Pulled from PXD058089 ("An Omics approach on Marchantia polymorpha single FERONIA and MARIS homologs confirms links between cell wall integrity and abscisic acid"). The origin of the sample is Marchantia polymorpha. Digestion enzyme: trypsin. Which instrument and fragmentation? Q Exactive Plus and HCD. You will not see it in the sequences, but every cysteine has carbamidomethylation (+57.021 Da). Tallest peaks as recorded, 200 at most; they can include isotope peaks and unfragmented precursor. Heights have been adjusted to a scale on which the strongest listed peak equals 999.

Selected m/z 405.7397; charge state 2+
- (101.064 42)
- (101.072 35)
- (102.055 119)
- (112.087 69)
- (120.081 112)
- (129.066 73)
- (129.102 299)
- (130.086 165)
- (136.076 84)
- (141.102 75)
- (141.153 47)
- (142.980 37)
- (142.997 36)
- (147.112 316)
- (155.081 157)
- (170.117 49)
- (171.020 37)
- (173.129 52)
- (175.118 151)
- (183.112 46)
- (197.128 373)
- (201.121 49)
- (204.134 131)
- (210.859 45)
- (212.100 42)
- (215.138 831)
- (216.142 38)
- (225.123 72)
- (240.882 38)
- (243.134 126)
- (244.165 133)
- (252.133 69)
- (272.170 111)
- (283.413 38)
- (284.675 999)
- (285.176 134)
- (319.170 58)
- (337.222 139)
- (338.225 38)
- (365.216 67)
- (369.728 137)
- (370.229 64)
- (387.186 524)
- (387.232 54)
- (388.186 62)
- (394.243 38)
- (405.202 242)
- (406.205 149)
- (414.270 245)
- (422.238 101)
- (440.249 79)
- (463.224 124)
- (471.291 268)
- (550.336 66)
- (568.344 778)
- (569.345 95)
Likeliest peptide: EIPGPLGK
Confidence: fair
Lower-ranked matches: ELPGPLGK (speculative)
Mass alone cannot separate the I and L versions.
Peak identities for the leading candidate: 102.055 a1, 129.102 y1-H2O, 130.086 y1-NH3, 147.112 y1, 155.081 PG internal, 204.134 y2, 215.138 a2, 216.142 a2 isotope, 225.123 b2-H2O, 243.134 b2, 252.133 PGP internal, 284.675 y6++, 285.176 y6++ isotope, 365.216 IPGP internal, 414.270 y4, 422.238 PGPLG internal, 471.291 y5, 568.344 y6, 569.345 y6 isotope